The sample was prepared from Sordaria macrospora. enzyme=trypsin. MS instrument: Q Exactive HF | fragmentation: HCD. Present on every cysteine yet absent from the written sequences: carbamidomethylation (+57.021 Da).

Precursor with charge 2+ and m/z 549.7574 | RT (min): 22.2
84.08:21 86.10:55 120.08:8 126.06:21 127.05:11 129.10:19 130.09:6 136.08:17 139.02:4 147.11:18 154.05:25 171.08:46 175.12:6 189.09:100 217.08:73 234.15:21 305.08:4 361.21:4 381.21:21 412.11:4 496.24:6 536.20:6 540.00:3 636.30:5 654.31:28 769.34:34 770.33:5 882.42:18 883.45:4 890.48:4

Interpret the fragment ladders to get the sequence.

The precursor ion at m/z 549.7574 carries charge 2+, so its neutral mass is 1097.500 Da.

Start at 19.018 (water plus a proton) and follow the y series from the C-terminus:
y1 147.11: +128.09 = K
y2 234.15: +87.04 = S
y3 381.21: +147.06 = F
y4 496.24: +115.03 = D
y6 654.31: +158.07 = a gap that could be A + S, or G + T
y7 769.34: +115.03 = D
y8 882.42: +113.08 = L/I
Gap between the last y ion and the whole peptide (MH+): 216.09 = a gap that could be D + T, or E + S

Sequence with mass gaps: <216.09>LD<158.07>DFSK. Each L may be isoleucine.

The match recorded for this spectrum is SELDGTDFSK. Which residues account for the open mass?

The gap of 216.09 is SE, calculated 216.075.
The gap of 158.07 is GT, calculated 158.069.
Peptide mass: 1097.488 Da (calculated).

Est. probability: 90%
Peak assignments: 84.08 [K-NH3 immonium], 86.10 [L/I immonium], 120.08 [F immonium], 129.10 [y1-H2O+], 130.09 [y1-NH3+], 147.11 [y1+], 189.09 [a2+], 217.08 [b2+], 234.15 [y2+], 381.21 [y3+], 496.24 [y4+], 636.30 [y6-H2O+], 654.31 [y6+], 769.34 [y7+], 882.42 [y8+]